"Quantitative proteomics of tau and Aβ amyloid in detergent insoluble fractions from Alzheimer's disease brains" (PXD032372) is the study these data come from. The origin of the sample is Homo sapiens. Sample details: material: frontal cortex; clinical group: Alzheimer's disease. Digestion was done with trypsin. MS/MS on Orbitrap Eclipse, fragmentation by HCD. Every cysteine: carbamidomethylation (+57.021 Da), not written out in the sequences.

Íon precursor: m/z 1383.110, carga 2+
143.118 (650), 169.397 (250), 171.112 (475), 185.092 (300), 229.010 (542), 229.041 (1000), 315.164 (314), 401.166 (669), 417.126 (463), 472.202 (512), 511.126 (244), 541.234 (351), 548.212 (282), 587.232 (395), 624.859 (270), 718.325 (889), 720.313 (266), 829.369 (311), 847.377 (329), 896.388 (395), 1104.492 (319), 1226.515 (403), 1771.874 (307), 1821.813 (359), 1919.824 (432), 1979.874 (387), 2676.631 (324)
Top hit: GIGSPSTDASASDVHGNFAFEGIGDEDL
Confidence: strong
Mods: none; Share of listed intensity explained: 52%; Cleavages seen: 8 of 27; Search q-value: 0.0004; Protein: Sorting nexin-17 (SNX17, Q15036); Precursor neutral mass: 2764.205 Da; Order taken from the database: G1-I2, G3-S4, P5-A9, S10-A11, S12-G16, N17-F20, G22-I23, G24-L28
Assignments: 143.118: a2; 171.112: b2; 315.164: b4; 401.166: internal PSTD; 417.126: internal GDED; 472.202: internal PSTDA; 548.212: y5; 718.325: y7; 720.313: b16++; 829.369: y8-H2O; 847.377: y8; 1821.813: y17; 1979.874: y19